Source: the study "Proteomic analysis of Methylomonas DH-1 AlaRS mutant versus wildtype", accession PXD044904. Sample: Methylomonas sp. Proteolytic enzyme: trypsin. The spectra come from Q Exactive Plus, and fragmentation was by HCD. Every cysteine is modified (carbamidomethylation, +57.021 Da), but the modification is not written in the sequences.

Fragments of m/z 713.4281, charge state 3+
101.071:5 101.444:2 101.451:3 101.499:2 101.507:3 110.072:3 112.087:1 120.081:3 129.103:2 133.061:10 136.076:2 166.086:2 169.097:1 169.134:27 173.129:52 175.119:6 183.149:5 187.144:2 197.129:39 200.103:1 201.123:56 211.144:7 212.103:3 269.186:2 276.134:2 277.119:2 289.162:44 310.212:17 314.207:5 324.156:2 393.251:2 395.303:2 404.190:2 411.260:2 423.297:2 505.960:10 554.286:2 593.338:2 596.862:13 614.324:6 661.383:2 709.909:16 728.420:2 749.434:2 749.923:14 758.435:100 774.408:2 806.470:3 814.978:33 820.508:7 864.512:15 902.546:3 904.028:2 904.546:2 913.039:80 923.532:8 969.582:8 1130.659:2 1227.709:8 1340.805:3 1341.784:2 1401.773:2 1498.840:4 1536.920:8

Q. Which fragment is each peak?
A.
m/z 175.119: y1 +R
m/z 289.162: y3 +GG
m/z 404.190: y4 +D
m/z 614.324: y6 +PL
m/z 923.532: y9 +PLV
m/z 596.862: y11++ +LR
m/z 661.383: y12++ +E
m/z 709.909: y13++ +P
m/z 758.435: y14++ +P
m/z 814.978: y15++ +L
m/z 864.512: y16++ +V
m/z 913.039: y17++ +P
m/z 969.582: y18++ +L
m/z 201.123: b2 +TV
m/z 314.207: b3 +L
m/z 411.260: b4 +P
m/z 1401.773: y13-NH3
m/z 1498.840: y14-NH3
m/z 749.434: y14-H2O++
m/z 749.923: y14-NH3++
m/z 806.470: y15-NH3++
m/z 904.028: y17-H2O++
m/z 393.251: b4-H2O
m/z 173.129: a2
m/z 169.134: int. PV-CO
m/z 183.149: int. LP-CO
m/z 197.129: int. PV
m/z 211.144: int. LP
m/z 310.212: int. VLP
m/z 324.156: int. PPE
m/z 423.297: int. LPVL
m/z 593.338: int. PPELR
m/z 112.087: immonium R-NH3

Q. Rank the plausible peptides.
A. TVLPVLPPELRPLVPLDGGR, 99%

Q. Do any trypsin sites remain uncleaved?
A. The peptide contains none.